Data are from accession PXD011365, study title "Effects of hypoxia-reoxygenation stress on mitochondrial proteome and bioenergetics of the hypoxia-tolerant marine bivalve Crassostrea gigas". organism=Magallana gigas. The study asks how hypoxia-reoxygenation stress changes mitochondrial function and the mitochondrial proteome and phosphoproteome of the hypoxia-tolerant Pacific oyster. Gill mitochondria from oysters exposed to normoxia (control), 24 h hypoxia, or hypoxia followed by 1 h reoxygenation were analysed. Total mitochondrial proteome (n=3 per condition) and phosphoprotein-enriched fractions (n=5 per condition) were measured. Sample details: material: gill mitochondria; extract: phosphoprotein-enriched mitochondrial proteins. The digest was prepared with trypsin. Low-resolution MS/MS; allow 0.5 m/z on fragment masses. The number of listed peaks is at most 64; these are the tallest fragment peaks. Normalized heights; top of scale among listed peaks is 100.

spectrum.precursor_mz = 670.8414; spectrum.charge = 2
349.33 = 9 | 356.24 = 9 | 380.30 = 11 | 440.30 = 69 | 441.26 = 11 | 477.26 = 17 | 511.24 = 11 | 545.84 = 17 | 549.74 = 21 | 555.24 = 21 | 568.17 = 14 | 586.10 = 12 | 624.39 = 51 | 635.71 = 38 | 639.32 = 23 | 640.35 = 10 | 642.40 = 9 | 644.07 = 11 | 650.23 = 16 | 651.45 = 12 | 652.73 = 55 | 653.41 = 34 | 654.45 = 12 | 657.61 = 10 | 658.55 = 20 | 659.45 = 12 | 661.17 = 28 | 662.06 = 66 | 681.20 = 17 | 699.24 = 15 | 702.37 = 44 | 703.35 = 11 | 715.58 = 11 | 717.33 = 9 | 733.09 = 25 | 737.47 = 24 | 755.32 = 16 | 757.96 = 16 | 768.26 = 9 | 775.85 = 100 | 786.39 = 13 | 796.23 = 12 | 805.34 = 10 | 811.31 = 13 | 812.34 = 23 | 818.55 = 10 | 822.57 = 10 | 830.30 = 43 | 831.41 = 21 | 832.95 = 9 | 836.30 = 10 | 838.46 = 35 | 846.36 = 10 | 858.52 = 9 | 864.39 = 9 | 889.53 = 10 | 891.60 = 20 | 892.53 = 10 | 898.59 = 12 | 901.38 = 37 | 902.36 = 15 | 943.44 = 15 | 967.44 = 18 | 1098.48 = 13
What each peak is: 349.33 y3, 356.24 b3-H2O, 477.26 y4, 624.39 y5, 662.06 prec-H2O++, 699.24 b6-H2O, 717.33 b6, 737.47 y6, 838.46 y7, 846.36 b7-H2O, 864.39 b7, 967.44 y8, 1098.48 y9
Peptide: ELMETLFQTTK (0.99)
Modified residues: none; Chemical formula: C59H97N13O20S; Monoisotopic mass: 1339.6694 Da; Error: -0.8 ppm; Explained intensity: 22%; Protein match: Heat shock 70 kDa protein 12B (CGI_10027276, K1RHD2); Location: 350-360; Neutral mass: 1339.668 Da; Order taken from the database: E1-L2, T9-K11